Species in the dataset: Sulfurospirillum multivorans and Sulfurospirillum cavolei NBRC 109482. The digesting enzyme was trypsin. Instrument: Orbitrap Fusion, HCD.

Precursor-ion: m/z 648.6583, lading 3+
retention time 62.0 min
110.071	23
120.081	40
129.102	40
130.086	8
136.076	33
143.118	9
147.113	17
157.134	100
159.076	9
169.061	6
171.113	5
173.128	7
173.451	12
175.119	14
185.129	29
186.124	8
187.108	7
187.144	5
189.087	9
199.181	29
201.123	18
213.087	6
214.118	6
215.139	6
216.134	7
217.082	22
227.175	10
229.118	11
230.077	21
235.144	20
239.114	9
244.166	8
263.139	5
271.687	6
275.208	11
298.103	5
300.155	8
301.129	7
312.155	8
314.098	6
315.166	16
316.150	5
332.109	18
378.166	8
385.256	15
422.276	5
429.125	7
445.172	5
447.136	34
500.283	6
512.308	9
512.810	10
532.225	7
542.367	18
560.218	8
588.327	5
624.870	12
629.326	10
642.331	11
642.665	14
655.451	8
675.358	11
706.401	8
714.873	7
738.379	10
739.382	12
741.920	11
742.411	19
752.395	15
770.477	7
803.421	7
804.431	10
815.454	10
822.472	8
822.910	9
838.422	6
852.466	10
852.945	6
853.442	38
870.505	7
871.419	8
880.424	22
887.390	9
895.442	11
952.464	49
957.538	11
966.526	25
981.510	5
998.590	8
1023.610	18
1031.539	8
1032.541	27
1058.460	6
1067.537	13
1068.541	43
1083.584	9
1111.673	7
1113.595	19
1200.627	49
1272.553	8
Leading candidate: ALDTDDISFLTSNEFKK
How sure: near certain
Also possible: none
Elemental formula: C86H134N20O31 | Share of listed intensity explained: 36% | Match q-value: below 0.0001 | Source protein: Chaperone protein TorD (SMUL_0271, A0AA86DX39) | Protein positions: 31-47 | Protein's organism: Sulfurospirillum multivorans | Order not shown by the fragments: A1-L2, T4-D5, D6-I7, S12-E14
Annotation:
y1+	147.113
y2+	275.208
y3+	422.276
y6+	752.395
y7+	853.442
y8+	966.526
y9+	1113.595
y10+	1200.627
y12++	714.873
y14++	822.910
y15++	880.424
b2+	185.129
b3+	300.155
y1-H2O+	129.102
y1-NH3+	130.086
y15-H2O++	871.419
a2+	157.134
int(DTD-H2O)	314.098
int(DIS)	316.150
int(DTD)	332.109
int(DTDD)	447.136
F immonium	120.081